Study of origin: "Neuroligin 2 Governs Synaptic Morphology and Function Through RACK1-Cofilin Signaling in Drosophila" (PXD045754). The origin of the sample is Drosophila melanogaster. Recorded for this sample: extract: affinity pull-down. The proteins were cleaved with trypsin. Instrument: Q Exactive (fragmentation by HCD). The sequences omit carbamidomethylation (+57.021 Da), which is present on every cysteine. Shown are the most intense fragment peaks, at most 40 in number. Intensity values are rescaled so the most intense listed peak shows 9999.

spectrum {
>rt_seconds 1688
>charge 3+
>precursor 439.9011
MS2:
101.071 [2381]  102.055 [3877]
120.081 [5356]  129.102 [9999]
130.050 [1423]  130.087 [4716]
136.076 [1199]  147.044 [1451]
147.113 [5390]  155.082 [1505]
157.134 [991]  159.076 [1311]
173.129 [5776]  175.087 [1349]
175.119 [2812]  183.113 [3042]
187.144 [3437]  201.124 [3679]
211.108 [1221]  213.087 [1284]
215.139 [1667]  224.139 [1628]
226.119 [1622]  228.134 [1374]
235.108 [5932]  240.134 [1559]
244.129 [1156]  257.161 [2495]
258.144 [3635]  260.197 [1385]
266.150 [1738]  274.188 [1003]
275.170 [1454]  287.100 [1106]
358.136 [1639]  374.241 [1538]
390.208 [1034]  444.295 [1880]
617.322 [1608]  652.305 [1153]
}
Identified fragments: 101.071 = imm. Q | 102.055 = a1 | 129.102 = y1-H2O | 130.050 = b1 | 130.087 = y1-NH3 | 147.113 = y1 | 213.087 = b2-H2O | 257.161 = y2-H2O | 258.144 = y2-NH3 | 275.170 = y2 | 374.241 = y3
Possible identities:
1. [Acetyl]-STVDKEELVQK	0.90
Modified residues: acetylation on the N-terminus; Chemical formula: C56H96N14O22; Intensity explained: 39%; Observed mass: 1316.681 Da